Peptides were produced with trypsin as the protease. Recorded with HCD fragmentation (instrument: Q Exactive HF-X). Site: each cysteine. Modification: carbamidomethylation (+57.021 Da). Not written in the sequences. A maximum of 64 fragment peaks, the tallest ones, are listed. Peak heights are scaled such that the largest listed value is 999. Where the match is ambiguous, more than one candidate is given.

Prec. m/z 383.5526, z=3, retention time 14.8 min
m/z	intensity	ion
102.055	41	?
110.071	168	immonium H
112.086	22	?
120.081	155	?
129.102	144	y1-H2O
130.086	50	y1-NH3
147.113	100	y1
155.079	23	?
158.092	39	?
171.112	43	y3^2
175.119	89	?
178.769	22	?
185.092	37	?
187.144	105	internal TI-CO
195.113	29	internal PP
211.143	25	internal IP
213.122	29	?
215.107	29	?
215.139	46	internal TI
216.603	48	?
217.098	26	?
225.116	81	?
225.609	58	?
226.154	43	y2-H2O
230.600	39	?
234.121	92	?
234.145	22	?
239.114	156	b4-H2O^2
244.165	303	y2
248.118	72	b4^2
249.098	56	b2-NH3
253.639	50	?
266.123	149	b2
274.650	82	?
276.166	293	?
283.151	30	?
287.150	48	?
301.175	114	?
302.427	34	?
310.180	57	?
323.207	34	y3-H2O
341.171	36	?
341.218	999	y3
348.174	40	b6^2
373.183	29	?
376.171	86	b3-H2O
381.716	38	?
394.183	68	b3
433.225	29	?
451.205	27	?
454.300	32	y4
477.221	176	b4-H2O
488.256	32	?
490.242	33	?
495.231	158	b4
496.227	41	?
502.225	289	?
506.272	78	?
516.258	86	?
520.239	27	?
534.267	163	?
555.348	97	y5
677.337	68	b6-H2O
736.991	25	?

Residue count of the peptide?
Its length is 10 residues.

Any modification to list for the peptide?
No modification to report.

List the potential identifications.
HQQTVTIPPK
Confidence in the match: secure, 99%

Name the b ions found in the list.
b2, b3, b4 and b6.